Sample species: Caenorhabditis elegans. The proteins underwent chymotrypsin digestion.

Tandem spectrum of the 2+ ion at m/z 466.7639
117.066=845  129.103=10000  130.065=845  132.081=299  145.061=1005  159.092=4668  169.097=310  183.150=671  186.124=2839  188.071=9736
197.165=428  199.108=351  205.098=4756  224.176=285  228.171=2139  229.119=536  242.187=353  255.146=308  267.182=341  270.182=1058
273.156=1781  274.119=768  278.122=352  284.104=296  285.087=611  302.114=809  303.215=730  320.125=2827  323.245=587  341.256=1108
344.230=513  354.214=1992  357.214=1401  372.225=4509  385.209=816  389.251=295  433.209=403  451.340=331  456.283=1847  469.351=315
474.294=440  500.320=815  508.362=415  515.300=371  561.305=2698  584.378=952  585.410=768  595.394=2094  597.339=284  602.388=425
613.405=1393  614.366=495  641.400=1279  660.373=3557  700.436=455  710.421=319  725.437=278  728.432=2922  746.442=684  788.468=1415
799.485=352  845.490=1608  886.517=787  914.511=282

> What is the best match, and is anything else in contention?
SGKVKLDW (confidence 0.99)

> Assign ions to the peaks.
ion	m/z
y1	205.098
y2	320.125
y3	433.209
y4	561.305
y5	660.373
y6	788.468
y7	845.490
b2	145.061
b3	273.156
b4	372.225
b5	500.320
b6	613.405
b7	728.432
y2-18	302.114
b3-18	255.146
b4-18	354.214
b6-18	595.394
b7-18	710.421
a2	117.066
a4	344.230
a6	585.410
a7	700.436
internal GK	186.124
internal KV	228.171
internal LD	229.119
internal KL	242.187
internal VKL	341.256
internal KLD	357.214
internal VKLD	456.283
internal KVKL	469.351
immonium W	159.092

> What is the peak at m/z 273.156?
m/z 273.156 is assigned as b3, that is, the first 3 residues (SGK), charge 1+.

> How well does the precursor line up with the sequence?
Theoretical m/z 466.7636; mass error +0.6 ppm.

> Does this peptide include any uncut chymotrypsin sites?
The number of missed sites is 1: after L6.